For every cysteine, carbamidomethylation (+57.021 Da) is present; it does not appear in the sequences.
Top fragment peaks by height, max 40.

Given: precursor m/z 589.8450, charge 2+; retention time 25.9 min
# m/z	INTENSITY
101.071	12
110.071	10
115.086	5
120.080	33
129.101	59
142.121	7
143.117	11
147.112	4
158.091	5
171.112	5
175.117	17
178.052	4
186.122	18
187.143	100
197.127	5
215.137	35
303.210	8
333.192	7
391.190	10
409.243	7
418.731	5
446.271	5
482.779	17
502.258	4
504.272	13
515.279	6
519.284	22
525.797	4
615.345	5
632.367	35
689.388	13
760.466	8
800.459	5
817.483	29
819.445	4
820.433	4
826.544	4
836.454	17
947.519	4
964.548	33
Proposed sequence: TLFGKISERK
Confidence: 99%
Share of listed intensity explained: 73%; Bond coverage: 7 of 9; Protein's organism: Streptomyces coelicolor; Measured neutral mass: 1177.675 Da; Order not shown by the fragments: T1-L2, S7-E8
Assignments:
- y1, 147.112
- y2, 303.210
- y4, 519.284
- y5, 632.367
- y6, 760.466
- y7, 817.483
- y7²⁺, 409.243
- y8, 964.548
- y8²⁺, 482.779
- b2, 215.137
- y1-H2O, 129.101
- y4-NH3, 502.258
- y5-NH3, 615.345
- y7-NH3, 800.459
- y8-NH3, 947.519
- b2-H2O, 197.127
- a2, 187.143
- GK internal, 186.122
- LFGK internal, 446.271
- immonium F, 120.080

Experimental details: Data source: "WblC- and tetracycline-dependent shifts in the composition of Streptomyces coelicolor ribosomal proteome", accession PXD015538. Biological source: Streptomyces coelicolor A3(2). Experimental condition: strain: A3(2); material: 70S ribosome fraction; genotype: wild type; treatment: untreated. Digest: trypsin. MS2 spectra: HCD, acquired on Q Exactive.